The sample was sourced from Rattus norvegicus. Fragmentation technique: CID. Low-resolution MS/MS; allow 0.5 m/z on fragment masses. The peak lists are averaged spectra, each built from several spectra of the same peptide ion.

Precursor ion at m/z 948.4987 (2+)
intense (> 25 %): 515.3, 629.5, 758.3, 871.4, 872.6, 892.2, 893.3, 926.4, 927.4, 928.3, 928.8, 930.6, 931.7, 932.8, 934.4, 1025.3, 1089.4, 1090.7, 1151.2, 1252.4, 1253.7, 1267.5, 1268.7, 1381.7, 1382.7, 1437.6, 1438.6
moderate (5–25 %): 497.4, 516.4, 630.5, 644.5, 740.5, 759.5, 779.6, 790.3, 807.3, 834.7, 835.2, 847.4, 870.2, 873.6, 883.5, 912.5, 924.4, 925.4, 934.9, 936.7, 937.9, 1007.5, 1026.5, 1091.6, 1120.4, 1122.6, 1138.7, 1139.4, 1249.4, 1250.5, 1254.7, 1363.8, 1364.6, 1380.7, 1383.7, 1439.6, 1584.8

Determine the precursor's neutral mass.
Applying (m/z − 1.00728) × 2 yields 1894.983 Da.

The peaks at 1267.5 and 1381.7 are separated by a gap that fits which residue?
Subtraction gives 114.2, which matches the residue mass of asparagine (N) (114.0).

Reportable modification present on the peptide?
Nope.

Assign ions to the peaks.
y_5+ at 515.3, y_6+ at 629.5, y_7+ at 758.3, y_8+ at 871.4, y_10+ at 1089.4, y_11+ at 1252.4, y_12+ at 1380.7, y_13+ at 1437.6, y_14+ at 1584.8, y_16++ at 892.2, b_7+ at 807.3, b_9+ at 1025.3, b_11+ at 1267.5, b_12+ at 1381.7, y_9-H2O+ at 924.4, b_7-NH3+ at 790.3, b_9-H2O+ at 1007.5, b_10-H2O+ at 1120.4, b_11-H2O+ at 1249.4, b_11-NH3+ at 1250.5, b_12-NH3+ at 1364.6, y_5+ 13C at 516.4, y_6+ 13C at 630.5, y_8+ 13C at 872.6, y_9-H2O+ 13C at 925.4, b_9+ 13C at 1026.5, b_11+ 13C at 1268.7, b_12+ 13C at 1382.7, y_13+ 13C at 1438.6

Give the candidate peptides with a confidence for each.
LPTFGQYFALENPGTIK (prob. 99%)